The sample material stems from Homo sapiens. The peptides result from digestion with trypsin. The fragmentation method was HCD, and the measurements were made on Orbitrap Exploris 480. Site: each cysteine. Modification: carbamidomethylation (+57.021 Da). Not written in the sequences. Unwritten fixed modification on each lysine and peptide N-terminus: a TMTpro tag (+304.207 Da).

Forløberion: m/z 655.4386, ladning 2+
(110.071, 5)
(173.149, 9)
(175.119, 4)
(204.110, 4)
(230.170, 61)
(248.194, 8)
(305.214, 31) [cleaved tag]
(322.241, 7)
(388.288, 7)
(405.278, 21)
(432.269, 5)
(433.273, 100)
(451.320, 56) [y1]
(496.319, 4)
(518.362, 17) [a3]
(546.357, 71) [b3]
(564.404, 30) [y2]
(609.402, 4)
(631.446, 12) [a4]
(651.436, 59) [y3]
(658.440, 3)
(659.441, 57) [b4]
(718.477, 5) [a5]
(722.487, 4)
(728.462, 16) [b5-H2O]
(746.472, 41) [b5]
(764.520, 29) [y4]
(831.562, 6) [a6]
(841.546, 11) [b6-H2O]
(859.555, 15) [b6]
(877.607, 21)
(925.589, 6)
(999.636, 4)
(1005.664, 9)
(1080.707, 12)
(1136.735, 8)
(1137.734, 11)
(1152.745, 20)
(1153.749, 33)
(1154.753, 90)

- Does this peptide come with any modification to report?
  No reportable modification.

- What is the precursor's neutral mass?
  1308.863 Da. Working: subtract the proton mass 1.00728 from the m/z, then multiply by 2.

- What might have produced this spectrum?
  LAGLSLK, 0.85

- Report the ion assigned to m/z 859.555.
  For m/z 859.555, the assignment is b6: the first 6 residues (LAGLSL), charge 1+.